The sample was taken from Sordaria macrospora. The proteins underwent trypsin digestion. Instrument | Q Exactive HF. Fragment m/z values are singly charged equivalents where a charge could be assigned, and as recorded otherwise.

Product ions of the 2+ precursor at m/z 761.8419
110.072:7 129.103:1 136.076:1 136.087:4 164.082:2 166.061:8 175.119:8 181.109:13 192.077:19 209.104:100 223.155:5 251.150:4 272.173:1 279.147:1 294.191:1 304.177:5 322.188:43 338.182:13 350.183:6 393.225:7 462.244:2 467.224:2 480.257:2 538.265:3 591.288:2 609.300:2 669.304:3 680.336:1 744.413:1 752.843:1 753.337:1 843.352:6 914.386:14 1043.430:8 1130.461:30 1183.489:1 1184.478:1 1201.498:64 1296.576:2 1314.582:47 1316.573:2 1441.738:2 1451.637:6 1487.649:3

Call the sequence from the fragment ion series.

The 2+ precursor at m/z 761.8419 corresponds to a neutral mass of 1521.669 Da.

Series: y; read from: C-terminus; start: water plus a proton (19.018):
y1 175.119: +156.101 = R
y2 338.182: +163.063 = Y
y3 467.224: +129.042 = E
y4 538.265: +71.041 = A
y5 669.304: +131.039 = M
y? 843.352: +174.048 = possibly S + S
y? 914.386: +71.034 = A
y? 1043.430: +129.044 = E
y? 1130.461: +87.031 = S
y? 1201.498: +71.037 = A
y? 1314.582: +113.084 = L/I
y? 1451.637: +137.055 = H
From the last y ion up to MH+: 71.04 = A

From a start of one proton (1.007), the b ions read from the N-terminal end:
b2 209.104: +208.097 = a gap, perhaps A + H
b3 322.188: +113.084 = L/I
b4 393.225: +71.037 = A
b5 480.257: +87.032 = S
b6 609.300: +129.043 = E
b7 680.336: +71.036 = A

Together the steps give AHLASEA{174.048}MAEYR, with each open stretch written as its mass. Leu and Ile weigh the same, so both are written L.

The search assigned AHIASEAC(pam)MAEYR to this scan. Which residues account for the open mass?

174.048 Da is C(pam), whose residues add up to 174.046.
Calculated mass 1521.670 Da; observed 1521.669 Da.

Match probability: 90%
Peak labels: [(175.119, "y1"), (338.182, "y2"), (467.224, "y3"), (538.265, "y4"), (669.304, "y5"), (843.352, "y6"), (914.386, "y7"), (1043.430, "y8"), (1130.461, "y9"), (1201.498, "y10"), (1314.582, "y11"), (1451.637, "y12"), (209.104, "b2"), (322.188, "b3"), (393.225, "b4"), (480.257, "b5"), (609.300, "b6"), (680.336, "b7"), (1183.489, "y10-H2O"), (1184.478, "y10-NH3"), (1296.576, "y11-H2O"), (304.177, "b3-H2O"), (462.244, "b5-H2O"), (591.288, "b6-H2O"), (181.109, "a2"), (294.191, "a3"), (752.843, "p-H2O(2+)"), (753.337, "p-NH3(2+)"), (223.155, "int(HI-CO)"), (251.150, "int(HI)"), (110.072, "imm(H)"), (136.076, "imm(Y)")]